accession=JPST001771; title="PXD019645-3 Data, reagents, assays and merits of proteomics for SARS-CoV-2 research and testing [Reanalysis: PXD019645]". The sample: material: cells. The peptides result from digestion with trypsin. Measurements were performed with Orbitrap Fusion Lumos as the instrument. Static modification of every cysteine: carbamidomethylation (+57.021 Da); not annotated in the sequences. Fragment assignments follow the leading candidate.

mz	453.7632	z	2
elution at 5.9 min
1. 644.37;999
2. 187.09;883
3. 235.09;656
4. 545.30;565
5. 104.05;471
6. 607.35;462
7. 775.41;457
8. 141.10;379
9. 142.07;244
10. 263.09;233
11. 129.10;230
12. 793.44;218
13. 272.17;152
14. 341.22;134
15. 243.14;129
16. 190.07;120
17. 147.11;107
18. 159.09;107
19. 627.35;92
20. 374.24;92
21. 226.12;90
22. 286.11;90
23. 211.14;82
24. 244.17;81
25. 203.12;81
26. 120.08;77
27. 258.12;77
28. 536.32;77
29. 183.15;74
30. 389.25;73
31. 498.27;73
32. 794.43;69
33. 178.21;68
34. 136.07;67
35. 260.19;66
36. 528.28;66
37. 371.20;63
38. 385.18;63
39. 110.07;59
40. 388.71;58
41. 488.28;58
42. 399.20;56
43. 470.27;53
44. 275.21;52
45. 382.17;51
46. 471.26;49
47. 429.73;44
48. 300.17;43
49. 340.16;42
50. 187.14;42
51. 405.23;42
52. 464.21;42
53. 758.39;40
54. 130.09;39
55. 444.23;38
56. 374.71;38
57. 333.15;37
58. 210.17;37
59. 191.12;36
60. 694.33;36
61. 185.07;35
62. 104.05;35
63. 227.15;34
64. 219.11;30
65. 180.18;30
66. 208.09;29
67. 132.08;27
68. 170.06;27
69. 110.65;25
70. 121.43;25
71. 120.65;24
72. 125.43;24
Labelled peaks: {"y1": 147.11, "y2": 275.21, "y3": 389.25, "y4": 536.32, "y5": 607.35, "y6": 793.44, "b2": 300.17, "b3": 371.20, "y1-18": 129.10, "y1-17": 130.09, "y6-17^2": 388.71, "a2": 272.17, "imm. F": 120.08, "imm. W": 159.09}
Candidate: IWAFNKK (prob. 99%)
Formula: C45H67N11O9; Intensity explained: 19%; Bonds covered: 6 of 6; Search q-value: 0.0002; Precursor neutral mass: 905.512 Da